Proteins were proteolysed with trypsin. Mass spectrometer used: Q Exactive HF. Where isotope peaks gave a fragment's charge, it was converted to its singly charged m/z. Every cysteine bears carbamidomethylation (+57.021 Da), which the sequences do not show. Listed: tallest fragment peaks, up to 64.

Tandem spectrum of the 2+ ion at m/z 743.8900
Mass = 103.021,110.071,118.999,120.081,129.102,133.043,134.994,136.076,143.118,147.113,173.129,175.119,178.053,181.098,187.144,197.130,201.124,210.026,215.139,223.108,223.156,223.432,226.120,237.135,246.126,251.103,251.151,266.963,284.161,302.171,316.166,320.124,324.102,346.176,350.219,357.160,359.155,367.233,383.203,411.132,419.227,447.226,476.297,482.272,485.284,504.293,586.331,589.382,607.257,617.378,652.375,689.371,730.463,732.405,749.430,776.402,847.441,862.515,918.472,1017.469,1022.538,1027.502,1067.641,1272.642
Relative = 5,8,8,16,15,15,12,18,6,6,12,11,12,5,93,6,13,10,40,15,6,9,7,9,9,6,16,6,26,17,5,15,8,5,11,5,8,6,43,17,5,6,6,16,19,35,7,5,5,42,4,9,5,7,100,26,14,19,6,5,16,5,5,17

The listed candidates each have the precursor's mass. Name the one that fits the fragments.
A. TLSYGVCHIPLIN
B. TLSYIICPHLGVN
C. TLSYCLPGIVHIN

(C)
How many b and y ions does each candidate match? 4 for A, 4 for B and 9 for C.

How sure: almost certain
Labelled peaks:
110.071	immonium H
133.043	immonium C(cam)
136.076	immonium Y
173.129	internal-LS-CO
187.144	a2
197.130	b2-H2O
201.124	internal-LS
215.139	b2
223.108	internal-SY-CO
223.156	internal-HI-CO
237.135	internal-VH
251.103	internal-SY
251.151	internal-HI
284.161	b3-H2O
302.171	b3
324.102	internal-YC
350.219	internal-IVH
367.233	internal-PGIV
383.203	y3
411.132	internal-SYC
447.226	b4-H2O
482.272	y4
504.293	internal-PGIVH
607.257	b5-H2O
617.378	internal-PGIVHI
652.375	y6
732.405	y7-NH3
749.430	y7
862.515	y8
1022.538	y9
1272.642	y11